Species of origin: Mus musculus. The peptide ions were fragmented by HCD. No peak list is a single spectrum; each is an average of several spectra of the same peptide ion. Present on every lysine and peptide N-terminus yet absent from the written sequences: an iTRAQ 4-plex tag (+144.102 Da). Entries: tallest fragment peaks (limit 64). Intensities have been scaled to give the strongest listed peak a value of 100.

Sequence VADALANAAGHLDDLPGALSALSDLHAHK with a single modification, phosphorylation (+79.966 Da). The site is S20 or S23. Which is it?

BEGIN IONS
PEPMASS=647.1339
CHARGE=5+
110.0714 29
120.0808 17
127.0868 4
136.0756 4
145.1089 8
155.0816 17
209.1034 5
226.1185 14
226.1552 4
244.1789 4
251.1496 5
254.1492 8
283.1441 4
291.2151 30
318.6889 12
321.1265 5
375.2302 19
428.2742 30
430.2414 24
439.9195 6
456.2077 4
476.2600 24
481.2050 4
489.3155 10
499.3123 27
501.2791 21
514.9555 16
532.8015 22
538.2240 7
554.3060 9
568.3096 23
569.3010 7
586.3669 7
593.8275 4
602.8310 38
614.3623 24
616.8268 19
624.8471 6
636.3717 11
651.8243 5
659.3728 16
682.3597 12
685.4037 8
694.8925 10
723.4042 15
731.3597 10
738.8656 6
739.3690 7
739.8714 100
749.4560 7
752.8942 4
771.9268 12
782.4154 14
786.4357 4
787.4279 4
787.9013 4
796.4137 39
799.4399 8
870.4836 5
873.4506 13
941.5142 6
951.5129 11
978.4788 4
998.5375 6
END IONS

The site turns out to be S20: VADALANAAGHLDDLPGALS(+79.97)ALSDLHAHK. With the modification on S20 there is a fit to y7^2 at 476.2600, y8^2 at 532.8015 and y7 at 951.5129; with it on S23 there is not.

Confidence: 98%
Peak labels:
739.8714 b14^2
796.4137 b15^2
602.8310 y10-H3PO4^2
428.2742 y2
291.2151 y1
110.0714 Imm-H
499.3123 y3
476.2600 y7^2
430.2414 b3
614.3623 b5
568.3096 b11^2
532.8015 y8^2
501.2791 b4
375.2302 y5^2
155.0816 internal PG
659.3728 y11-H3PO4^2
723.4042 y13-H3PO4^2
782.4154 b7-NH3
226.1185 internal PGA
873.4506 b17^2
771.9268 y14-H3PO4^2
682.3597 b13^2
318.6889 y4^2
636.3717 y4
951.5129 y7
694.8925 y12-H3PO4^2
731.3597 b14-NH3^2
799.4399 b7
685.4037 b6
145.1089 tag ion
749.4560 y5
586.3669 a5
624.8471 b12^2
941.5142 b9
998.5375 b10
870.4836 b8
651.8243 y10^2
251.1496 internal HL
209.1034 internal HA
244.1789 b1
481.2050 internal HLDD
127.0868 internal PG-CO
787.9013 b15-NH3^2